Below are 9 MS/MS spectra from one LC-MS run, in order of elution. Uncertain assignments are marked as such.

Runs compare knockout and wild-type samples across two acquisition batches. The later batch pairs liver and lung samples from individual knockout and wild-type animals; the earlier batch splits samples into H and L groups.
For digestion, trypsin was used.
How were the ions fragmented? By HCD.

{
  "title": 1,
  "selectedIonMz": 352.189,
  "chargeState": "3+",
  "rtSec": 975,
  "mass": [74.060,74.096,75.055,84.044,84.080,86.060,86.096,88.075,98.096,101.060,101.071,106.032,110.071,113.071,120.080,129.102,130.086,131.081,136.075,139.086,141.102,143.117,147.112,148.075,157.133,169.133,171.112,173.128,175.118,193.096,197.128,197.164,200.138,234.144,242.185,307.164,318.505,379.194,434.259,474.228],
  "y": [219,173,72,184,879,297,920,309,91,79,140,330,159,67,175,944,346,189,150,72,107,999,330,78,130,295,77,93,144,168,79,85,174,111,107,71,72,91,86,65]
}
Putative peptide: no reliable match

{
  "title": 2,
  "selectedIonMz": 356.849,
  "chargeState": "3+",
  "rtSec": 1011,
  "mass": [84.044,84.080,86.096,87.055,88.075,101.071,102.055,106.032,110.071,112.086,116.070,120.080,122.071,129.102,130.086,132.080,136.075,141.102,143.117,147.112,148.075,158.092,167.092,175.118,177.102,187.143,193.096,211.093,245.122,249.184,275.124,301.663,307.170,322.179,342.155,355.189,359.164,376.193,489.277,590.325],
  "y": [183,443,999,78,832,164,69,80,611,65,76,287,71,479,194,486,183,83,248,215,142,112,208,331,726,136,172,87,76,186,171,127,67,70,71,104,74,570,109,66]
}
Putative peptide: FH(cam)HTIGGSR, probability 0.45 or (cam)-FHHTIGGSR, probability 0.25
Peak labels (best match): {"86.096": "immonium L/I", "110.071": "immonium H", "112.086": "immonium R-17", "120.080": "immonium F", "158.092": "y1-17", "175.118": "y1", "245.122": "y2-17", "342.155": "b2", "355.189": "y7-18(2+)", "359.164": "y4-17", "376.193": "y4", "489.277": "y5", "590.325": "y6"}

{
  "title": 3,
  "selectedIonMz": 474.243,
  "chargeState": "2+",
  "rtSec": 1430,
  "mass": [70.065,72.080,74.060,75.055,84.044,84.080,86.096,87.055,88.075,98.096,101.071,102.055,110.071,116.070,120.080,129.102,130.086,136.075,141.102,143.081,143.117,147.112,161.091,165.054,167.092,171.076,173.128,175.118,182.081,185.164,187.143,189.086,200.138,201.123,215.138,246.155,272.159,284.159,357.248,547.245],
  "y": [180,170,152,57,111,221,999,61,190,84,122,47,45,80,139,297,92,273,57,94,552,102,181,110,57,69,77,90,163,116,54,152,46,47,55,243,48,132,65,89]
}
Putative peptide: TSLVDADAR, probability 0.98
Peak labels: {"72.080": "immonium V", "74.060": "a1", "86.096": "immonium L/I", "161.091": "a2", "171.076": "b2-18", "175.118": "y1", "189.086": "b2", "246.155": "y2", "284.159": "b3-18", "547.245": "y5"}

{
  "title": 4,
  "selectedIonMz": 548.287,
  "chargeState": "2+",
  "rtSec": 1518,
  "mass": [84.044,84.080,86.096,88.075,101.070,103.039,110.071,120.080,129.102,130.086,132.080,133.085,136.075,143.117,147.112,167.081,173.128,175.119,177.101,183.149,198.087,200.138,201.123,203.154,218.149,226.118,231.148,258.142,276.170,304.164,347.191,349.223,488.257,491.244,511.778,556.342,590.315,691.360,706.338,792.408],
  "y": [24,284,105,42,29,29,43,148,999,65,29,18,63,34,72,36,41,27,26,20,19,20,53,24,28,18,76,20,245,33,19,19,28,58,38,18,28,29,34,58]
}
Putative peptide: (cam)-VFTTVGSAEK, probability 0.75
Peak labels: {"84.044": "immonium E-18", "84.080": "immonium K-17", "120.080": "immonium F", "129.102": "a1", "130.086": "y1-17", "147.112": "y1", "173.128": "internal TV-28", "201.123": "internal TV", "258.142": "y2-18", "276.170": "a2", "304.164": "b2", "347.191": "y3", "491.244": "y5", "590.315": "y6", "691.360": "y7", "792.408": "y8"}

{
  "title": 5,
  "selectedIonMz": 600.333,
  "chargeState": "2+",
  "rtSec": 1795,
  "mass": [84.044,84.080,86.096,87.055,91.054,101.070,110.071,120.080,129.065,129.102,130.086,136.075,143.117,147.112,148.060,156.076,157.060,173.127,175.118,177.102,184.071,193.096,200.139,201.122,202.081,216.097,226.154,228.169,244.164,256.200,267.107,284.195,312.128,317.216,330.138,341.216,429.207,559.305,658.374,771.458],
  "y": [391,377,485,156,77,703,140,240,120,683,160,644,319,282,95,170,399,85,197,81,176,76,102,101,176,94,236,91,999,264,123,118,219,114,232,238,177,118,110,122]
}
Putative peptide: (cam)-GSQVLVTVDPK, probability 0.70
Peak labels: {"84.044": "immonium Q-17", "84.080": "immonium K-17", "86.096": "immonium L/I", "87.055": "a1", "101.070": "immonium Q", "129.102": "y1-18", "130.086": "y1-17", "147.112": "y1", "184.071": "b2-18", "202.081": "b2", "226.154": "y2-18", "244.164": "y2", "312.128": "b3-18", "330.138": "b3", "341.216": "internal QVL", "429.207": "b4", "559.305": "y5", "658.374": "y6", "771.458": "y7"}

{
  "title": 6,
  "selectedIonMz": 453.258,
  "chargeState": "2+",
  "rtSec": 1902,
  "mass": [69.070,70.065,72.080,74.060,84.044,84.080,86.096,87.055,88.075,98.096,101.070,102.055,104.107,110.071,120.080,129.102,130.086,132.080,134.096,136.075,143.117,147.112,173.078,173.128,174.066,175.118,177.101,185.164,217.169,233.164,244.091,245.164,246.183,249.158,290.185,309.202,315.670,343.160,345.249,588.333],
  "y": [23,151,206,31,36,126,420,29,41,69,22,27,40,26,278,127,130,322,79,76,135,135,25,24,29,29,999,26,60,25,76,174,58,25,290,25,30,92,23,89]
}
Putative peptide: (cam)-FINEVVK, probability 0.65
Peak labels: {"72.080": "immonium V", "84.044": "immonium E-18", "84.080": "immonium K-17", "86.096": "immonium L/I", "87.055": "immonium N", "102.055": "immonium E", "120.080": "immonium F", "129.102": "y1-18", "130.086": "y1-17", "147.112": "y1", "177.101": "a1", "244.091": "internal NE", "246.183": "y2", "290.185": "a2", "343.160": "internal NEV", "345.249": "y3", "588.333": "y5"}

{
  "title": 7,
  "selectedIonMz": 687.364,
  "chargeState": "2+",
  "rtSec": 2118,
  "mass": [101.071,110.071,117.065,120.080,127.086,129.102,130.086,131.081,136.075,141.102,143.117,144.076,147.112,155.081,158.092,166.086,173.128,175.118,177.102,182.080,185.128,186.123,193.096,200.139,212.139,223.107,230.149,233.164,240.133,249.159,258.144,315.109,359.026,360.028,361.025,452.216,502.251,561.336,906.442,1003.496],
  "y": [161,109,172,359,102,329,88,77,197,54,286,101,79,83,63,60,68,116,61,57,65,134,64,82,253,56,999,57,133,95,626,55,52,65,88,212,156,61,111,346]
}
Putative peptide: (cam)-SLLPGC(cam)QSVISR, probability 0.35
Peak labels: {"101.071": "immonium Q", "117.065": "a1", "127.086": "internal PG-28", "155.081": "internal PG", "158.092": "y1-17", "175.118": "y1", "230.149": "a2", "240.133": "b2-18", "258.144": "b2", "315.109": "internal PGC(cam)", "502.251": "y9(2+)", "561.336": "y5", "906.442": "y8", "1003.496": "y9"}

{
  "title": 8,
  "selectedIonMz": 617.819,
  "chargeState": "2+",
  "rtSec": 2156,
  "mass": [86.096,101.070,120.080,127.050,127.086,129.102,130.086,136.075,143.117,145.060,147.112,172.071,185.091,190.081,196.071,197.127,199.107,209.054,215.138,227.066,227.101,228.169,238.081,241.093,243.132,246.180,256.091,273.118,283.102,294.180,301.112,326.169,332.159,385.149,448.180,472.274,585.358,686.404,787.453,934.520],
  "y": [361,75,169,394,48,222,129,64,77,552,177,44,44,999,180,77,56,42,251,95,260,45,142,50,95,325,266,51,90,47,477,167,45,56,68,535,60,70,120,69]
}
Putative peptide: (cam)-DQFTTLPEVK, probability 0.70
Peak labels: {"86.096": "immonium L/I", "101.070": "immonium Q", "120.080": "immonium F", "129.102": "y1-18", "130.086": "y1-17", "145.060": "a1", "147.112": "y1", "197.127": "internal TL-18", "199.107": "internal PE-28", "215.138": "internal TL", "227.101": "internal PE", "228.169": "y2-18", "246.180": "y2", "273.118": "a2", "283.102": "b2-18", "301.112": "b2", "326.169": "internal PEV", "448.180": "b3", "472.274": "y4", "585.358": "y5", "686.404": "y6", "787.453": "y7", "934.520": "y8"}

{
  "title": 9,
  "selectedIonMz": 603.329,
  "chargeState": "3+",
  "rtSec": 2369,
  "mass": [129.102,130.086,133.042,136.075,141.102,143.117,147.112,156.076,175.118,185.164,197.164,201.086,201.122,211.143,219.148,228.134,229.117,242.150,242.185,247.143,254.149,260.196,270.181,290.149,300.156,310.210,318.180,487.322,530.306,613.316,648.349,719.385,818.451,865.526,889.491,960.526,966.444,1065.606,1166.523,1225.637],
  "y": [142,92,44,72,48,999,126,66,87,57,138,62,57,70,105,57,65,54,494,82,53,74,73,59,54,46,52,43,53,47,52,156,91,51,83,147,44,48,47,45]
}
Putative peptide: (cam)-LVEALC(cam)AEHQINLIK, probability 0.70
Peak labels: {"129.102": "y1-18", "130.086": "y1-17", "133.042": "immonium C(cam)", "143.117": "a1", "147.112": "y1", "201.086": "internal EA", "201.122": "internal VE-28", "228.134": "internal IN", "229.117": "internal VE", "242.150": "internal QI", "242.185": "a2", "260.196": "y2", "270.181": "b2", "300.156": "internal VEA", "487.322": "y4", "613.316": "y10(2+)", "865.526": "y7", "1065.606": "y9", "1225.637": "y10"}